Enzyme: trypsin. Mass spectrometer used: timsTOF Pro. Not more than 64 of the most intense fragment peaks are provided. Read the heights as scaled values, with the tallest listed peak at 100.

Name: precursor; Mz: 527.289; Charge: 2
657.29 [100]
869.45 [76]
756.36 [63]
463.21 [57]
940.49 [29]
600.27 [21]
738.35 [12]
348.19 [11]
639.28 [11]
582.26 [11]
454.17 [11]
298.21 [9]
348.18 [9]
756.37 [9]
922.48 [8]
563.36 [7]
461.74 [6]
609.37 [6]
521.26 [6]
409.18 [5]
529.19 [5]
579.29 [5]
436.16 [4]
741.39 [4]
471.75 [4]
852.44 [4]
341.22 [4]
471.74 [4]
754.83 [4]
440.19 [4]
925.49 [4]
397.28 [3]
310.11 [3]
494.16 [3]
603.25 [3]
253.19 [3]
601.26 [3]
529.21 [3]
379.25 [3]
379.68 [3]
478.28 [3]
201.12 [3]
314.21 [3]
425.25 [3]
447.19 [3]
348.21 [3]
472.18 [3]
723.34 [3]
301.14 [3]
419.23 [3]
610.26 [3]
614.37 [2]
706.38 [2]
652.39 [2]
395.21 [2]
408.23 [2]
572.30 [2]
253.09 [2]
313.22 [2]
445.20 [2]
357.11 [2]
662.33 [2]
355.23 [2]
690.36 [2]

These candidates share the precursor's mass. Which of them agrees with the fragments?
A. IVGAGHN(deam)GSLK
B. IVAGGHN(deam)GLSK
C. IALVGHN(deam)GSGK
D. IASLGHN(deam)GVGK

Select C (IALVGHN(deam)GSGK). Ion types: b and y; matched: 2 for A, 2 for B, 10 for C and 2 for D.

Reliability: 0.99
Assigned peaks: y4 at 348.19; y5 +N(deam) at 463.21; y6 +H at 600.27; y7 +G at 657.29; y8 +V at 756.36; y9 +L at 869.45; y10 +A at 940.49; b3 +IAL at 298.21; b4 +V at 397.28; b7 +GHN(deam) at 706.38; y6-H2O at 582.26; y7-H2O at 639.28; y8-H2O at 738.35; y10-H2O at 922.48; y10-H2O²⁺ at 461.74; int(GHN(deam)) at 310.11; int(ALVG) at 341.22; int(VGHN(deam)) at 409.18